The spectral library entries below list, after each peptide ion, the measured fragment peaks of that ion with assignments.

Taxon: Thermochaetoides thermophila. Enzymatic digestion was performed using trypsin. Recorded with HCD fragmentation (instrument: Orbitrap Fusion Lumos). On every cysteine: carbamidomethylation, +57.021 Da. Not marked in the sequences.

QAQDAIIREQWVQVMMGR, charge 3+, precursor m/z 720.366
182.092	15	y3^2+
183.077	12	b2-NH3
185.092	7	?
188.045	8	?
200.103	21	b2
255.143	10	?
311.134	19	b3-NH3
328.162	14	b3
337.834	9	?
343.702	8	?
367.783	9	?
426.162	26	b4-NH3
494.220	17	y4
497.198	17	b5-NH3
593.288	28	y5
709.019	12	?
710.353	11	y11^2+
710.855	13	y11^2+ iso1
714.362	100	precursor-H2O^3+
754.361	9	?
766.892	37	y12^2+
808.428	28	?
820.417	27	y7
823.435	34	y13^2+
858.955	61	y14^2+
916.467	53	y15^2+
947.521	12	?
952.531	11	?
971.983	13	y16-NH3^2+
980.497	74	y16^2+
1006.493	17	y8
1007.679	13	?
1016.017	23	y17^2+
1136.567	19	b10-NH3
1322.644	15	b11-NH3
1349.879	10	?
1438.031	9	?
1789.055	10	?
1913.274	9	?
Est. probability: 99%

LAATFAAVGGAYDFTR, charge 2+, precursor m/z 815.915
185.128	15	b2
219.113	3	internal FA
221.128	3	internal TF-CO
226.119	4	internal AAT-H2O
244.129	3	internal AAT
249.123	4	internal TF
256.166	8	b3
261.160	2	?
276.167	2	y2
287.175	2	?
290.150	4	internal FAA
302.150	6	internal ATF-H2O
312.192	2	?
320.161	6	internal ATF
332.197	2	?
339.203	8	b4-H2O
345.192	2	?
346.176	2	?
357.214	5	b4
363.203	2	?
373.187	8	?
391.198	8	internal AATF
403.234	2	?
410.240	2	?
415.234	4	?
417.213	3	?
423.235	15	y3
433.244	2	?
441.250	3	?
444.224	6	?
458.276	2	?
459.260	3	?
462.235	7	?
472.256	2	?
474.271	2	?
476.287	3	a5
486.271	7	b5-H2O
504.282	3	b5
512.286	2	?
515.261	5	?
530.297	3	?
533.272	5	?
538.262	4	y4
543.292	2	?
557.309	8	b6-H2O
575.319	5	b6
601.334	2	?
614.329	2	?
628.345	5	b7-H2O
632.341	2	?
646.355	3	b7
656.377	2	?
701.325	6	y5
727.413	2	b8-H2O
772.362	5	y6
829.384	23	y7
869.378	3	y8-NH3
886.405	100	y8
985.473	55	y9
1056.510	62	y10
1127.547	57	y11
1274.615	31	y12
1375.662	10	y13
1446.700	5	y14
Est. probability: 99%

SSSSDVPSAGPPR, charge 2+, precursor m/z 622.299
226.844	4	?
272.087	6	internal SSD-H2O
290.097	8	internal SSD
319.666	5	?
322.725	4	?
369.226	5	y3
396.661	4	?
428.141	6	?
446.152	8	b5-H2O
453.510	5	?
464.160	11	b5
527.210	7	?
535.237	5	?
545.218	5	b6-H2O
681.367	100	y7
737.037	5	?
759.561	5	?
780.438	11	y8
895.461	14	y9
969.070	5	?
982.494	8	y10
1069.525	5	y11
Est. probability: 99%

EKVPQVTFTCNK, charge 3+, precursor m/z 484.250
183.113	6	internal VT-H2O
201.123	5	internal VT
221.128	32	internal TF-CO
222.123	5	?
226.119	45	internal PQ
227.144	6	?
240.134	24	b2-H2O
244.129	6	y2-NH3
249.123	13	internal TF
258.145	8	b2
261.156	26	y2
262.086	9	internal TC
268.663	6	?
272.172	7	?
275.081	6	internal CN
276.065	5	?
280.166	5	?
282.661	13	b5-H2O^2+
291.666	4	b5^2+
309.684	8	?
321.192	12	?
325.187	20	internal VPQ
335.155	6	y5^2+
339.202	42	b3-H2O
357.213	27	b3
371.204	5	?
376.674	8	y6-H2O^2+
377.113	4	?
382.719	8	b7-H2O^2+
391.144	5	?
404.160	11	y3-NH3
408.260	4	?
421.186	39	y3
426.235	8	internal PQVT
436.255	12	b4-H2O
438.271	5	?
450.234	5	?
453.282	32	internal KVPQ
465.245	6	?
468.245	5	?
472.243	7	?
481.276	6	?
505.208	4	y4-NH3
522.234	91	y4
536.319	6	?
538.763	8	y9-H2O^2+
547.287	9	?
547.769	5	y9^2+
564.314	50	b5-H2O
580.345	4	?
582.324	43	b5
646.355	5	?
651.292	12	y5-H2O
652.286	4	?
663.382	16	b6-H2O
665.362	5	?
669.302	90	y5
681.392	13	b6
683.373	5	?
752.339	9	y6-H2O
753.332	5	?
770.349	100	y6
851.406	7	y7-H2O
869.417	25	y7
Est. probability: 99%

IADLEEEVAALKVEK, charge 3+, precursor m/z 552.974
183.076	31	?
183.149	10	?
185.128	25	b2
185.164	11	?
197.129	14	?
199.180	24	?
200.103	66	?
201.123	26	?
211.144	13	?
226.119	13	?
227.102	10	?
227.175	11	?
229.118	14	?
240.134	12	?
243.134	15	?
249.160	19	?
258.144	24	y2-H2O
276.155	19	y2
300.155	23	b3
327.167	9	?
358.161	11	internal DLE
361.199	10	?
375.222	9	y3
476.262	72	?
487.750	10	?
496.253	22	?
503.321	13	y4
516.247	9	?
520.836	10	?
535.250	11	?
535.295	9	?
547.278	10	?
548.282	11	?
575.335	16	?
589.345	24	?
613.834	11	y11-H2O^2+
622.840	15	y11^2+
639.308	9	?
676.320	19	?
679.383	13	y12^2+
687.441	14	y6
711.352	10	?
729.859	14	?
734.212	9	?
736.895	54	y13^2+
758.478	35	y7
761.397	49	?
772.415	39	y14^2+
772.916	46	y14^2+ iso1
781.383	10	?
782.020	9	?
791.349	26	?
792.351	30	?
840.478	9	?
857.544	21	y8
875.490	15	?
878.473	27	?
894.449	23	?
904.431	58	?
905.433	100	?
986.585	19	y9
1016.466	11	?
1115.632	22	y10
1244.673	9	y11
Est. probability: 99%